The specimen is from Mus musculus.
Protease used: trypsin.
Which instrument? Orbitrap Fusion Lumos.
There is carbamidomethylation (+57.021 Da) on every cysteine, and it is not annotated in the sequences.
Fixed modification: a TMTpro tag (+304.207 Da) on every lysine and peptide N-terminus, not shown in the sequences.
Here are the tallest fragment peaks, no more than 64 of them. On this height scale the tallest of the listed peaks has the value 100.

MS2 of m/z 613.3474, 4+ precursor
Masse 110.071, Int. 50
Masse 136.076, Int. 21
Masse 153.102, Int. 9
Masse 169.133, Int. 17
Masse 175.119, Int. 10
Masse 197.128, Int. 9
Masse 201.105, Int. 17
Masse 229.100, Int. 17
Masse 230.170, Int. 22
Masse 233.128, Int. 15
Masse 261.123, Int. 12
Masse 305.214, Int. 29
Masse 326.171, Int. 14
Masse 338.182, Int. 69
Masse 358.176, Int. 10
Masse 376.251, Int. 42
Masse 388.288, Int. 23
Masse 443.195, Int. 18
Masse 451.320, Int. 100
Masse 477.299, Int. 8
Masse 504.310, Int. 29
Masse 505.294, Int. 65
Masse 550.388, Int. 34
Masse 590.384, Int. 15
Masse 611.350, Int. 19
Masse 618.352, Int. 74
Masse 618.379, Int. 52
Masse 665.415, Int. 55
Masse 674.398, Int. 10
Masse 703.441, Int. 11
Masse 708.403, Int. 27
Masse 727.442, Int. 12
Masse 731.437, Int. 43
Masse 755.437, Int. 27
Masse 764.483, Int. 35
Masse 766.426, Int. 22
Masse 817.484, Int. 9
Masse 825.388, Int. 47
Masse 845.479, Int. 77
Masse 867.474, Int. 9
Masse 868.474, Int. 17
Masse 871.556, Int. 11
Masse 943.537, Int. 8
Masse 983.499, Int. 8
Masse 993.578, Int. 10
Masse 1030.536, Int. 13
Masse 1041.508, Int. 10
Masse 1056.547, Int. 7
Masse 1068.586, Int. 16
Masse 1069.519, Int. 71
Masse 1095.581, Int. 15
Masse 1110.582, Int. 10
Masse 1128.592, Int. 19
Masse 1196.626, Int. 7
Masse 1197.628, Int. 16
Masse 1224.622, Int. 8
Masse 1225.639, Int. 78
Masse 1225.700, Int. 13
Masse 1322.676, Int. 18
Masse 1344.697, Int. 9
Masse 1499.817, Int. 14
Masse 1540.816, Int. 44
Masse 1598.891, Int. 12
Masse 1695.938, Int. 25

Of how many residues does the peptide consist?
15 amino acid residues.

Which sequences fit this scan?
{"AELHPVELKPFQDYR": 0.99}

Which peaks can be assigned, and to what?
110.071 = imm(H); 136.076 = imm(Y); 175.119 = y1; 305.214 = whole tag; 326.171 = internal-PVE; 338.182 = y2; 376.251 = b1; 477.299 = a2; 505.294 = b2; 590.384 = a3; 618.379 = b3; 727.442 = a4; 755.437 = b4; 825.388 = y6; 871.556 = internal-PVELK; 1499.817 = y9; 1598.891 = y10; 1695.938 = y11

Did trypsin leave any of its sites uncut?
Zero missed sites.

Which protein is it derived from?
Protein PRRC2A (Prrc2a, Q7TSC1), residues 2049 to 2063.

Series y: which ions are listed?
y1, y2, y6, y9, y10 and y11.

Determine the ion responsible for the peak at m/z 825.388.
The identity of the m/z 825.388 peak is y6: the last 6 residues (PFQDYR), charge 1+.